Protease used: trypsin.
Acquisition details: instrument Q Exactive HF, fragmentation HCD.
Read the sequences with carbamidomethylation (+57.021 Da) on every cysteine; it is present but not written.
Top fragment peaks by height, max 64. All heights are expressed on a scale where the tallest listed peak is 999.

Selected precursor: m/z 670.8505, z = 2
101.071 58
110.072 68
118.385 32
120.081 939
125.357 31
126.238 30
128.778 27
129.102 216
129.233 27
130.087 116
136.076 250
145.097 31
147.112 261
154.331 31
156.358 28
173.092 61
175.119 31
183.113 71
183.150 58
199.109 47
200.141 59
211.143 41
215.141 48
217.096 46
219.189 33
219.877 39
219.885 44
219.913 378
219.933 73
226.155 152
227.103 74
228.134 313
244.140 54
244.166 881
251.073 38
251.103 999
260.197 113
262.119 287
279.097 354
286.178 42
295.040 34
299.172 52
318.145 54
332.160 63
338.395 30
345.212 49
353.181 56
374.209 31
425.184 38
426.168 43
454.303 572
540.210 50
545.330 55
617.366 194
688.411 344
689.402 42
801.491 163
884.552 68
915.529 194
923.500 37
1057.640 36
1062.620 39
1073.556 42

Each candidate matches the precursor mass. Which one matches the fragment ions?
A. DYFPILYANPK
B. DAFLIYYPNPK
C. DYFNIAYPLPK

Answer: C
The number of matched b and y ions is 5 for A, 2 for B and 10 for C.

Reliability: 99%
Labelled peaks:
ion	m/z
Imm-F	120.081
y1-H2O	129.102
y1-NH3	130.087
Imm-Y	136.076
y1	147.112
int PL-CO	183.150
int NI-CO	200.141
int PL	211.143
y2-H2O	226.155
int NI	228.134
y2	244.166
a2	251.103
int FN	262.119
b2	279.097
int NIA	299.172
int AYP	332.160
int YPL	374.209
int YFN	425.184
b3	426.168
y4	454.303
b4	540.210
y5	617.366
y6	688.411
y7	801.491
y8	915.529